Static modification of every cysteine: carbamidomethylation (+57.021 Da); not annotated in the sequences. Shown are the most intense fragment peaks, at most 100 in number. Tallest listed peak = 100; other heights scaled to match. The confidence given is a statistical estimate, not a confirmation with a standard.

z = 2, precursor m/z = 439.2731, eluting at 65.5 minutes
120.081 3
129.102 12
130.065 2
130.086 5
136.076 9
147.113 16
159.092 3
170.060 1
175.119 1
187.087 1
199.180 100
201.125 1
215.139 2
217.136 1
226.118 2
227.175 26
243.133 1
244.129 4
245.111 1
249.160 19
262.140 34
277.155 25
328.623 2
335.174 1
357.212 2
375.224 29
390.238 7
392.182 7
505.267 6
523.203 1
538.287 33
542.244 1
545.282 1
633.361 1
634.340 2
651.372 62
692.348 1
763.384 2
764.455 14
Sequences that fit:
- LIIYLDK (almost certain, 99%)
PTMs: none; Elemental formula: C43H72N8O11; Monoisotopic mass: 876.5321 Da; Precursor mass error: -0.5 ppm; Intensity explained: 93%; Bonds covered: 6 of 6; Order not shown by the fragments: none
Peak labels: a2 (199.180); y5 (651.372); y2 (262.140); y4 (538.287); y3 (375.224); b2 (227.175); int IY (277.155); int IY-CO (249.160); y1 (147.113); y6 (764.455); y1-H2O (129.102); Y immonium (136.076); int IIY (390.238); int YLD (392.182); int IYLD (505.267); y1-NH3 (130.086); y2-H2O (244.129); y3-H2O (357.212); y5-NH3 (634.340); y5-H2O (633.361); y2-NH3 (245.111)

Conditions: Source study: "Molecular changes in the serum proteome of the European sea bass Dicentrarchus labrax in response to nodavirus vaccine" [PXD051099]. Source organism: Dicentrarchus labrax. The digestion used trypsin. Instrument for these spectra: Orbitrap Exploris 480.